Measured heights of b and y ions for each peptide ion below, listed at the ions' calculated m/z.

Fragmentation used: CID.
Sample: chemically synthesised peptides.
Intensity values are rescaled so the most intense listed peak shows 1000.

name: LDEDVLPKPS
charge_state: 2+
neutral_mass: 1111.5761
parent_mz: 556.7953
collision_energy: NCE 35
mz_values: [203.103, 229.118, 331.198, 358.161, 428.250, 442.740, 455.748, 473.188, 500.253, 504.274, 541.334, 572.256, 640.403, 685.340, 755.430, 782.393, 884.472, 910.488, 999.499]
intensity_values: [130, 80, 70, 40, 1000, 30, 20, 120, 20, 100, 530, 330, 160, 750, 130, 50, 190, 140, 40]
assignment: ["y2", "b2", "y3", "b3", "y4", "y8^2", "b8^2", "b4", "y9^2", "b9^2", "y5", "b5", "y6", "b6", "y7", "b7", "y8", "b8", "y9"]

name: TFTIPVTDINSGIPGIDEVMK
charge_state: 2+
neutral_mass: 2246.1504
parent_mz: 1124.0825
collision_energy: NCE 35
mz_values: [621.291, 659.376, 744.374, 760.424, 791.397, 875.451, 888.450, 892.959, 949.501, 988.535, 1000.024, 1001.534, 1058.555, 1102.578, 1145.587, 1189.610, 1259.630, 1359.715, 1372.714, 1487.741, 1588.789, 1626.874, 1687.857, 1784.910]
intensity_values: [40, 20, 10, 20, 10, 30, 1000, 390, 50, 20, 10, 30, 50, 60, 90, 10, 160, 270, 20, 70, 90, 50, 10, 440]
assignment: ["y5", "b6", "y14^2", "b7", "y7", "b8", "y8", "y17^2", "y18^2", "b9", "y19^2", "y9", "y10", "b10", "y11", "b11", "y12", "b13", "y13", "y14", "y15", "b16", "y16", "y17"]

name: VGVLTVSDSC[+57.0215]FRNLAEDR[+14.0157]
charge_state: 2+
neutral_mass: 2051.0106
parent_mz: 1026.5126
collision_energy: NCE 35
mz_values: [304.162, 433.204, 470.297, 504.241, 569.366, 617.325, 641.304, 698.817, 731.368, 742.333, 771.425, 791.868, 810.414, 842.391, 858.457, 874.935, 887.469, 898.933, 932.449, 948.468, 976.978, 1018.487, 1281.600, 1321.657, 1435.700, 1483.659, 1548.784, 1582.728, 1619.821, 1748.864, 1863.891]
intensity_values: [80, 20, 20, 60, 10, 50, 1000, 50, 100, 20, 50, 50, 10, 30, 10, 20, 20, 30, 20, 20, 40, 300, 110, 60, 50, 10, 40, 10, 50, 260, 540]
assignment: ["y2", "y3", "b5", "y4", "b6", "y5", "y10^2", "y11^2", "y6", "y12^2", "b8", "y13^2", "b15^2", "y14^2", "b9", "b16^2", "y7", "y15^2", "b17^2", "y16^2", "y17^2", "b10", "y10", "b12", "b13", "y12", "b14", "y13", "b15", "b16", "b17"]

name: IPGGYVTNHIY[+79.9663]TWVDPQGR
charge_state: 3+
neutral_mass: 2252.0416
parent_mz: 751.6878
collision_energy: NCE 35
mz_values: [229.130, 325.187, 360.199, 457.252, 470.238, 488.250, 526.780, 572.279, 587.319, 648.295, 657.798, 671.347, 688.366, 698.818, 726.327, 783.348, 791.858, 802.409, 833.872, 841.392, 857.426, 883.406, 898.906, 939.468, 947.432, 958.474, 964.938, 993.449, 1011.461, 1021.960, 1039.972, 1052.552, 1070.486, 1201.504, 1295.582, 1314.588]
intensity_values: [16, 16, 16, 1000, 129, 16, 81, 242, 65, 194, 113, 258, 65, 97, 177, 468, 258, 65, 177, 145, 113, 145, 887, 161, 32, 355, 65, 81, 16, 645, 97, 32, 290, 145, 16, 16]
assignment: ["y4^2", "b4", "y3", "y4", "b9^2", "b5", "b10^2", "y5", "b6", "b11^2", "y10^2", "y6", "b7", "b12^2", "y11^2", "y12^2", "b13^2", "b8", "y13^2", "b14^2", "y7", "y14^2", "b15^2", "b9", "b16^2", "y8", "y15^2", "y16^2", "b17^2", "y17^2", "b18^2", "b10", "y18^2", "y9", "b11", "y10"]

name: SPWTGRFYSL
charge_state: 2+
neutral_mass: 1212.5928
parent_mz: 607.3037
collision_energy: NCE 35
mz_values: [185.092, 219.134, 371.171, 382.197, 472.219, 498.240, 515.261, 529.266, 541.756, 563.788, 685.367, 742.388, 832.410, 843.436, 995.473, 1029.515, 1082.505]
intensity_values: [10, 50, 50, 20, 40, 70, 200, 20, 1000, 100, 40, 150, 40, 130, 130, 80, 60]
assignment: ["b2", "y2", "b3", "y3", "b4", "b8^2", "y8^2", "y4", "b9^2", "y9^2", "y5", "y6", "b7", "y7", "b8", "y8", "b9"]

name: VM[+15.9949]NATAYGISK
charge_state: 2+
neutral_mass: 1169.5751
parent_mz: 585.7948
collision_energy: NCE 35
mz_values: [234.145, 247.111, 347.229, 361.154, 404.250, 405.721, 432.191, 533.239, 536.261, 567.314, 604.276, 638.351, 739.398, 767.339, 810.436, 824.361, 924.479, 937.445, 1024.477, 1071.514]
intensity_values: [110, 170, 20, 130, 170, 30, 240, 40, 260, 170, 30, 170, 610, 30, 190, 10, 1000, 120, 10, 10]
assignment: ["y2", "b2", "y3", "b3", "y4", "y8^2", "b4", "b5", "y10^2", "y5", "b6", "y6", "y7", "b7", "y8", "b8", "y9", "b9", "b10", "y10"]